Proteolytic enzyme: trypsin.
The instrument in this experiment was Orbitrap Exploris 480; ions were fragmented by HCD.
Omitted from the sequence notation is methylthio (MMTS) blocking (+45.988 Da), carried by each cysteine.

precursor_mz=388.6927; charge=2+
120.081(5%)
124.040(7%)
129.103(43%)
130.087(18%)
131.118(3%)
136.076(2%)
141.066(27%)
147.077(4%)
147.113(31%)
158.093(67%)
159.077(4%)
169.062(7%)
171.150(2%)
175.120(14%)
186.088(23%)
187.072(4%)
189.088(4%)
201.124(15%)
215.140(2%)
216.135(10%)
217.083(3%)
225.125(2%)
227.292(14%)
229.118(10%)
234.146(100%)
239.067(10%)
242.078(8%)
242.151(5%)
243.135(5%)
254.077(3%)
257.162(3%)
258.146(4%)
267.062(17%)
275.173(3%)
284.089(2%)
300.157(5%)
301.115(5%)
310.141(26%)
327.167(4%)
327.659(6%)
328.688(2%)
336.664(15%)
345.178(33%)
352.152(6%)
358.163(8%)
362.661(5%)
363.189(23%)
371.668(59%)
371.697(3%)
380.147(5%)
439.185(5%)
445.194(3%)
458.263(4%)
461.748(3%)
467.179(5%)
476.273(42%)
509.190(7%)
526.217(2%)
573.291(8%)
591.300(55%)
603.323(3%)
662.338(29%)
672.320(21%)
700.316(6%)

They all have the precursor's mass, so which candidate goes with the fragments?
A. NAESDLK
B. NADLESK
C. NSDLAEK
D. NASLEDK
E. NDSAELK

The answer is B. The number of matched b and y ions is 4 for A, 8 for B, 2 for C, 4 for D and 2 for E.

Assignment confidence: almost certain, 99%
Peak annotations:
147.113  y1
234.146  y2
363.189  y3
476.273  y4
591.300  y5
662.338  y6
186.088  b2
301.115  b3
129.103  y1-H2O
130.087  y1-NH3
216.135  y2-H2O
345.178  y3-H2O
458.263  y4-H2O
573.291  y5-H2O
169.062  b2-NH3
284.089  b3-NH3
526.217  b5-NH3
158.093  a2
159.077  internal AD-CO
187.072  internal AD
189.088  internal ES-CO
201.124  internal DL-CO
215.140  internal LE-CO
217.083  internal ES
225.125  internal LE-H2O
229.118  internal DL
243.135  internal LE
300.157  internal ADL
358.163  internal DLE
445.194  internal DLES